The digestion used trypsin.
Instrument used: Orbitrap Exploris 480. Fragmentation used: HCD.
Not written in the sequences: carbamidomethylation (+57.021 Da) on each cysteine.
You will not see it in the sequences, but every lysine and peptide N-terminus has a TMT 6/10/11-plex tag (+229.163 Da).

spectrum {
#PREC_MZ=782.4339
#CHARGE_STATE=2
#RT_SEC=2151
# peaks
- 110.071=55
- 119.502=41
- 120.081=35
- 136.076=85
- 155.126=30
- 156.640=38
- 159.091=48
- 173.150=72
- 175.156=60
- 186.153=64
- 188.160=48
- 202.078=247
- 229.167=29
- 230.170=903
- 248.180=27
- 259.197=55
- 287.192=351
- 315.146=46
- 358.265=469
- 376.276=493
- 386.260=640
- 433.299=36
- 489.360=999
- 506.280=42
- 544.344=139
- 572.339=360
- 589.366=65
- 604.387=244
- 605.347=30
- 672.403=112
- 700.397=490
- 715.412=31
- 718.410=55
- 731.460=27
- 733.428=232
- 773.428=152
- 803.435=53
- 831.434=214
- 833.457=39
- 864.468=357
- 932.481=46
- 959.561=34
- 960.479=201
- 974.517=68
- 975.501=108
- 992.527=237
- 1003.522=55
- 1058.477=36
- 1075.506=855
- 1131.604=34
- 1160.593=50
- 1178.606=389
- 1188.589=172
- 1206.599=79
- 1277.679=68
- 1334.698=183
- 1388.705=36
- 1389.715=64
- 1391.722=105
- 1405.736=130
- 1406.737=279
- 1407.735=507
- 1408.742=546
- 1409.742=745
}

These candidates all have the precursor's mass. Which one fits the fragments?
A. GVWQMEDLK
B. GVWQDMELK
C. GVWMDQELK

A; GVWQMEDLK. b and y ions matched in the spectrum: 16 for A, 12 for B and 10 for C.

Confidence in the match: 99%
Ion assignments: 159.091 -> W immonium, 230.170 -> cleaved tag, 259.197 -> a1, 287.192 -> b1, 315.146 -> int. WQ, 358.265 -> a2, 376.276 -> y1, 386.260 -> b2, 489.360 -> y2, 544.344 -> a3, 572.339 -> b3, 604.387 -> y3, 672.403 -> a4, 700.397 -> b4, 715.412 -> y4-H2O, 733.428 -> y4, 773.428 -> precursor-H2O²⁺, 831.434 -> b5, 864.468 -> y5, 932.481 -> a6, 960.479 -> b6, 974.517 -> y6-H2O, 975.501 -> y6-NH3, 992.527 -> y6, 1058.477 -> b7-NH3, 1075.506 -> b7, 1160.593 -> y7-H2O, 1178.606 -> y7, 1188.589 -> b8, 1277.679 -> y8